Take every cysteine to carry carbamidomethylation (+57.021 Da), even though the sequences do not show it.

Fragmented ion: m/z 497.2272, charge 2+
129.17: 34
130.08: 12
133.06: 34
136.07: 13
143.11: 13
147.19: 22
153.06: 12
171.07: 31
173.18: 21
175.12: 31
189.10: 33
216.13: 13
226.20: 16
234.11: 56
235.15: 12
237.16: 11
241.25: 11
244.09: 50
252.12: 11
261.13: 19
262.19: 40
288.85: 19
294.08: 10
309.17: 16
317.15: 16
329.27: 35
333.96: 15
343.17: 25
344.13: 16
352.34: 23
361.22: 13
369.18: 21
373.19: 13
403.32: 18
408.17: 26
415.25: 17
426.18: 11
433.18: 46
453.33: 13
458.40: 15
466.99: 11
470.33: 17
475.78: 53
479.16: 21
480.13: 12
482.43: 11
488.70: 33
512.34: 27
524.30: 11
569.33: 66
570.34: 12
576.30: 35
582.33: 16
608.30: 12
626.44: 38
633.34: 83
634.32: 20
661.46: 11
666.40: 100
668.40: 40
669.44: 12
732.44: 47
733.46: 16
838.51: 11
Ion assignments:
| m/z | ion |
|---|---|
| 147.19 | y1 |
| 261.13 | y2 |
| 408.17 | y3 |
| 479.16 | y4 |
| 576.30 | y5 |
| 288.85 | y5(2+) |
| 633.34 | y6 |
| 317.15 | y6(2+) |
| 732.44 | y7 |
| 262.19 | b2 |
| 361.22 | b3 |
| 129.17 | y1-H2O |
| 244.09 | b2-H2O |
| 343.17 | b3-H2O |
| 133.06 | a1 |
| 234.11 | a2 |
| 634.32 | y6 M+1 |
| 733.46 | y7 M+1 |
Candidate: CTVGPAM(ox)NK
Estimated confidence: 0.99
PTMs: oxidation on M7 | Theoretical neutral mass: 992.4419 Da | Mass error: -2.1 ppm | Matched intensity: 37% | Cleavages seen: 7 of 8 | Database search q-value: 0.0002

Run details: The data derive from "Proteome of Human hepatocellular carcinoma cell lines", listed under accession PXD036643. The origin of the sample is Homo sapiens. Protease for the digest: trypsin. Fragmentation was carried out by HCD, with Q Exactive HF as the instrument. Fragment masses are of low resolution, good to about 0.5 m/z.